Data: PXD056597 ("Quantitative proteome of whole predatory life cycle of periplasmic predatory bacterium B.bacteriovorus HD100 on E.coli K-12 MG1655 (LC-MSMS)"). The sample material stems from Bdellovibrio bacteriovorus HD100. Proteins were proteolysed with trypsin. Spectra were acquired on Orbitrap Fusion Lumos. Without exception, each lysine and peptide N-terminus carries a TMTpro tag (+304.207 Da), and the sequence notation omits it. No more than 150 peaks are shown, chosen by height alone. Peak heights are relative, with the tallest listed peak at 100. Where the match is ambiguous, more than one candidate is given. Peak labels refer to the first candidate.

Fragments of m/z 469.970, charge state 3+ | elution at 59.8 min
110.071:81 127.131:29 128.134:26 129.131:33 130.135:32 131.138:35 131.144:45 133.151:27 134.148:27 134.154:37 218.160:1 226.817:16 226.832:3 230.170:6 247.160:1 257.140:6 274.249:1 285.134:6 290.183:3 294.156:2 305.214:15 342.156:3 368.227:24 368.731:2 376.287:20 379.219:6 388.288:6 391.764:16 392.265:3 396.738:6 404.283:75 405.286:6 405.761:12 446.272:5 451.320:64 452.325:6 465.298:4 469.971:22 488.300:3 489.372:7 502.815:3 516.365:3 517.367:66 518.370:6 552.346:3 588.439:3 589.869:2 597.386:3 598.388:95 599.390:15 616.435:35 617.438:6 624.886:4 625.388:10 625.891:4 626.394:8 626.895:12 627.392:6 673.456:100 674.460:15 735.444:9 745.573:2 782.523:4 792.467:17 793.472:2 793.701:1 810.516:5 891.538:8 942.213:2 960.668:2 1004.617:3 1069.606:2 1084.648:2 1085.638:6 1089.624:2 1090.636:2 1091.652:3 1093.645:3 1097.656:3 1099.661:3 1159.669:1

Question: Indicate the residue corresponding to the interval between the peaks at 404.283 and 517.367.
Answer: The difference is 113.084, which corresponds to leucine or isoleucine (L/I), residue mass 113.084.

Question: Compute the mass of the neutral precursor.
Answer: The expression (m/z − 1.00728) × 3 evaluates to 1406.888 Da.

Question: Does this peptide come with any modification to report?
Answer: Negative.

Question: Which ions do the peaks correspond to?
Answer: H immonium 110.071, reporter 127.131, reporter 128.134, reporter 129.131, reporter 130.135, reporter 131.138, reporter 131.144, reporter 133.151, reporter 134.148, reporter 134.154, internal-HF-CO 257.140, internal-HF 285.134, internal-VGH 294.156, tag ion 305.214, internal-GHF 342.156, y3^2 368.227, y3^2+i 368.731, a1 376.287, y4^2 396.738, b1 404.283, b1+i 405.286, b5^2 405.761, y5^2 446.272, y1 451.320, y1+i 452.325, prec^3 469.971, a2 489.372, y6^2 502.815, b2 517.367, b2+i 518.370, a3 588.439, y2 598.388, y2+i 599.390, b3 616.435, b3+i 617.438, b4 673.456, b4+i 674.460, y3 735.444, a5 782.523, y4 792.467, y4+i 793.472, b5 810.516, y5 891.538, y6 1004.617

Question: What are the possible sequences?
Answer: VIVGHFK (very strong)

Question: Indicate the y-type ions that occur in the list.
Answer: y1, y2, y3, y4, y5 and y6.

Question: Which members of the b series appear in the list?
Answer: b1, b2, b3, b4 and b5.